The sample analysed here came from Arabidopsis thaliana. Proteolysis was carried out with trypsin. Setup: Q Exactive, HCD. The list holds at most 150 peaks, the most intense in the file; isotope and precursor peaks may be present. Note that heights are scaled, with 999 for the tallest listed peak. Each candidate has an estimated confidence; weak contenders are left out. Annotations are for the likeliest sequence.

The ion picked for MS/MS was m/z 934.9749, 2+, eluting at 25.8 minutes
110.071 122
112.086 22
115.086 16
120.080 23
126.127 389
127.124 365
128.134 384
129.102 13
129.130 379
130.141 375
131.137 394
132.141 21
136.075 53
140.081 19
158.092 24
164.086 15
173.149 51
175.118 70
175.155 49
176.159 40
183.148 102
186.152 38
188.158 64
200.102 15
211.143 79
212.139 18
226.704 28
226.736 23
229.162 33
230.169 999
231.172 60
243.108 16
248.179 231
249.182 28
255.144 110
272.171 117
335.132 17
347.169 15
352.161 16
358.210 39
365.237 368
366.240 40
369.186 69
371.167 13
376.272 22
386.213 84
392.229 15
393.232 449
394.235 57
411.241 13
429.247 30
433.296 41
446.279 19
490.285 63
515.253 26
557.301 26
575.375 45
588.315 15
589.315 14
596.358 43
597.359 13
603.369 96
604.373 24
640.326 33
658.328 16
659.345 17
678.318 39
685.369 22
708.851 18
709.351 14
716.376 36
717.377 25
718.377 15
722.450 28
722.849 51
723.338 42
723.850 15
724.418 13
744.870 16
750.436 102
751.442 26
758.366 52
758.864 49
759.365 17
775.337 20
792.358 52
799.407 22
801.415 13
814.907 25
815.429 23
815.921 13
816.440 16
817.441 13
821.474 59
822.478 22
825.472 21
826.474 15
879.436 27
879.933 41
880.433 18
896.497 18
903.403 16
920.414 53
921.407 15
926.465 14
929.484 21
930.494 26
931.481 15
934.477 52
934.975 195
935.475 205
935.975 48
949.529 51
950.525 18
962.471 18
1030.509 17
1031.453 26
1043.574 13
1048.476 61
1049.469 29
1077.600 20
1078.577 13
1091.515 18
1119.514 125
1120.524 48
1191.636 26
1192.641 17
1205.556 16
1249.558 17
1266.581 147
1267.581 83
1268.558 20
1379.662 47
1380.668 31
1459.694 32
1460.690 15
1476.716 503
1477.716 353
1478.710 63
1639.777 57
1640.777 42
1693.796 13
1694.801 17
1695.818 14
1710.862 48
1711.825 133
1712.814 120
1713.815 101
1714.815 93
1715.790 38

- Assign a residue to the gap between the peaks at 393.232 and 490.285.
  Measured gap 97.053 versus residue mass 97.053: a match to proline (P).

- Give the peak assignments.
  y1 +R = 175.118; y2 +P = 272.171; y3 +N = 386.213; y4 +E = 515.253; y5 +Y = 678.318; y6 +N = 792.358; y7 +Q = 920.414; y8 +Q = 1048.476; y9 +A = 1119.514; y10 +F = 1266.581; y11 +I = 1379.662; y12 +P = 1476.716; b1 +(tmt)-Y = 393.232; b2 +P = 490.285; b3 +I = 603.369; b4 +F = 750.436; b5 +A = 821.474; b6 +Q = 949.529; b8 +QN = 1191.636; y1-NH3 = 158.092; y2-NH3 = 255.144; y3-NH3 = 369.186; y6-NH3 = 775.337; y8-NH3 = 1031.453; y10-NH3 = 1249.558; y12-NH3 = 1459.694; a1 = 365.237; a3 = 575.375; a4 = 722.450; prec-NH3²⁺ = 926.465; prec²⁺ = 934.975; internal PI-CO = 183.148; internal AQ = 200.102; internal PI = 211.143; internal QN = 243.108; internal FAQ = 347.169; internal PIF = 358.210; internal QQN = 371.167; internal PIFA = 429.247; internal PIFAQ = 557.301; internal PIFAQQ = 685.369; immonium R-NH3 = 112.086; immonium F = 120.080; immonium Y = 136.075; cleaved tag = 230.169; reporter = 126.127; reporter = 127.124; reporter = 128.134; reporter = 129.130; reporter = 130.141; reporter = 131.137; reporter+i = 132.141; cleaved tag+i = 231.172; a1+i = 366.240; b1+i = 394.235; b3+i = 604.373; b4+i = 751.442; b5+i = 822.478; y7+i = 921.407; prec²⁺+i = 935.475; prec²⁺+2i = 935.975; b6+i = 950.525; y8+i = 1049.469; y9+i = 1120.524; b8+i = 1192.641; y10+i = 1267.581; y11+i = 1380.668; y12-NH3+i = 1460.690; y12+i = 1477.716; y12+2i = 1478.710

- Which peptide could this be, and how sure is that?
  (tmt)-YPIFAQQNYENPR
Confidence in the match: 0.99

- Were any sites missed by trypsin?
  The peptide contains none.

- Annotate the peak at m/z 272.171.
  Ion y2 is the peak at m/z 272.171: the last 2 residues (PR), charge 1+.

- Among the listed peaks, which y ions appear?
  y1, y2, y3, y4, y5, y6, y7, y8, y9, y10, y11 and y12.